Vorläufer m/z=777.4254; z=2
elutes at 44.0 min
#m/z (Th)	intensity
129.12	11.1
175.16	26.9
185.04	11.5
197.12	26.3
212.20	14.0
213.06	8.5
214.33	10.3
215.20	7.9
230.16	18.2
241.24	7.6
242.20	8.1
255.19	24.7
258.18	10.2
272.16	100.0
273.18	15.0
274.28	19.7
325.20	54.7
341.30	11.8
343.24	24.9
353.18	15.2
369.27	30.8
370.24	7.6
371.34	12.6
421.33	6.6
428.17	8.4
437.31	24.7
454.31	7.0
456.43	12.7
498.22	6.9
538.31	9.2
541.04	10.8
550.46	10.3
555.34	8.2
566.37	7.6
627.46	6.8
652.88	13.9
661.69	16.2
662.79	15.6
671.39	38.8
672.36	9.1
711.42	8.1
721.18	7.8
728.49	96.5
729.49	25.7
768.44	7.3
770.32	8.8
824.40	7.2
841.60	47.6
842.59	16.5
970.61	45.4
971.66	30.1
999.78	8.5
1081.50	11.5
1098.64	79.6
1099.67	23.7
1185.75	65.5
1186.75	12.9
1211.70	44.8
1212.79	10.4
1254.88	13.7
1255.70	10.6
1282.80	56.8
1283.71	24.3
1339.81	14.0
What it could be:
- LTQLQEIGPHYVR, 99%
Calculated mass: 1552.8362 Da | Error: +0.0 ppm | Share of listed intensity explained: 52% | Cleavages seen: 11 of 12 | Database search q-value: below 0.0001 | Order not shown by the fragments: P9-H10
Peak annotations:
y1	175.16
y2	274.28
y3	437.31
y5	671.39
y6	728.49
y7	841.60
y7 2+	421.33
y8	970.61
y9	1098.64
y10	1211.70
y11	1339.81
y12 2+	721.18
b2	215.20
b3	343.24
b4	456.43
y6-NH3	711.42
y7-NH3	824.40
y9-H2O 2+	541.04
b2-H2O	197.12
b3-H2O	325.20
b5-H2O	566.37
p-H2O 2+	768.44
y5 iso1	672.36
y6 iso1	729.49
y7 iso1	842.59
y8 iso1	971.66
y10 iso1	1212.79

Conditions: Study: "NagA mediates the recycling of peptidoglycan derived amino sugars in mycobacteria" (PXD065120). This one is from Mycolicibacterium smegmatis. Conditions of this sample: material: whole cells; medium: Middlebrook 7H9; time: mid-exponential phase (OD600 0.8); genotype: wild type. Cleavage enzyme: trypsin. The mass spectrometer was Orbitrap Fusion. Fragment tolerance: 0.5 m/z.